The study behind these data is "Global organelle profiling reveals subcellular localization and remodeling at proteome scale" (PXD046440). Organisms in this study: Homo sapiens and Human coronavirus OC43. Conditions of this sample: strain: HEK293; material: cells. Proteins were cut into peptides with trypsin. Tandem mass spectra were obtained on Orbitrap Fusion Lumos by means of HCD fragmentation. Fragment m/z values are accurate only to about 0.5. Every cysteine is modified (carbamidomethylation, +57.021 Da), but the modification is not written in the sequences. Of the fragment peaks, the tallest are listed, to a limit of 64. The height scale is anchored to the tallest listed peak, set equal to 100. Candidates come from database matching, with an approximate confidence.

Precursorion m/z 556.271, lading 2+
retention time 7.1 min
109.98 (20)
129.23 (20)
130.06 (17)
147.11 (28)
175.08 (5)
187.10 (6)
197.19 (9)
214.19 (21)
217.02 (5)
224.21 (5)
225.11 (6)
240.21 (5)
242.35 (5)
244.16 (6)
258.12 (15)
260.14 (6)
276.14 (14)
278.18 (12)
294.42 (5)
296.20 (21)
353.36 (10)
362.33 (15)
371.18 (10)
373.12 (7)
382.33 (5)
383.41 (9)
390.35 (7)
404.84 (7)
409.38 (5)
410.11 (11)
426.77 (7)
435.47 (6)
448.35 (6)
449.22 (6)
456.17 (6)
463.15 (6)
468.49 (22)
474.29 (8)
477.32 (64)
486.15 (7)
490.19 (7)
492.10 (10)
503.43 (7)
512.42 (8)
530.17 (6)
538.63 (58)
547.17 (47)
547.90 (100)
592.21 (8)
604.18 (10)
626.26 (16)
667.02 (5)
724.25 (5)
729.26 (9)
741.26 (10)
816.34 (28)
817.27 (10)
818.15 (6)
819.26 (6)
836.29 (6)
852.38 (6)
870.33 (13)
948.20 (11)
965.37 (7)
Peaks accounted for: immonium H = 109.98; y1 = 147.11; y2-H2O = 258.12; y2 = 276.14; b3-H2O = 278.18; b3 = 296.20; b7++ = 362.33; y3-H2O = 371.18; y8++ = 477.32; y4 = 486.15; precursor-H2O++ = 547.17; b6 = 626.26; y6 = 729.26; y7 = 816.34; y7 isotope = 817.27; b8 = 836.29; b9 = 965.37
Proposed peptides: {"SAHSENPLEK": 0.99}
Mods: none; Molecular formula: C46H74N14O18; Calculated mass: 1110.5306 Da; Backbone bonds with an ion: 7 of 9; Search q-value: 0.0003; Protein: Centriole and centriolar satellite protein OFD1 (OFD1, O75665); Protein positions: 951-960; Organism: Homo sapiens; Neutral mass: 1110.527 Da